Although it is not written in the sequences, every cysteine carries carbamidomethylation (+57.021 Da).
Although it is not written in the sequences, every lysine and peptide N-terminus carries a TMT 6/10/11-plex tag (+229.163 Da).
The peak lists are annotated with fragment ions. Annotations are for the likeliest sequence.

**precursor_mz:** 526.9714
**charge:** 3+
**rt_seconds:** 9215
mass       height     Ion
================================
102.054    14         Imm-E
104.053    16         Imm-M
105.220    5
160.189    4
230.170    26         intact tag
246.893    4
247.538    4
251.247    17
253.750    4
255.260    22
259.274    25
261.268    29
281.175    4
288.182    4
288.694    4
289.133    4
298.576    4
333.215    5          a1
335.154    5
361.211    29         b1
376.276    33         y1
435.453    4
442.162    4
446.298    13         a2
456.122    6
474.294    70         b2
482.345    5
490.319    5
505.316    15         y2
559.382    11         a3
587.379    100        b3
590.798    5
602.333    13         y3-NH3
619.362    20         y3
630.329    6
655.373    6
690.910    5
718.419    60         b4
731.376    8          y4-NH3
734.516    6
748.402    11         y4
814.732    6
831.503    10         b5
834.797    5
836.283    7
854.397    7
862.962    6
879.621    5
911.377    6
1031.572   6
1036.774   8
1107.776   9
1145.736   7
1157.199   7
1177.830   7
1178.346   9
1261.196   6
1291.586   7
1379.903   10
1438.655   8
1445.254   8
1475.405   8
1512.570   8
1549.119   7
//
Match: MIIMLENEK [very high]
Molecular formula: C64[13C]8H125N13[15N]2O19S2; Calculated mass: 1577.8927 Da; Intensity explained: 57%; Bonds covered: 8 of 8; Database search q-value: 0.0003; Source protein: Rootletin (MGAL_10B030738, A0A8B6DTX0); Protein's organism: Mytilus galloprovincialis; Observed mass: 1577.892 Da; Stretches of unproven order: none

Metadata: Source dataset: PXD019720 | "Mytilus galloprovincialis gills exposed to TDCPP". In terms of species, the sample is from Mytilus galloprovincialis. Sample conditions: run type: fraction series; material: gills; mixed conditions: control, solvent control (acetone) and TDCPP 10 µg/L at 7 and 28 days; extract: high pH reversed-phase peptide fraction; fraction: fraction 6. Proteins were digested with trypsin. Note that the instrument was LTQ Orbitrap Elite.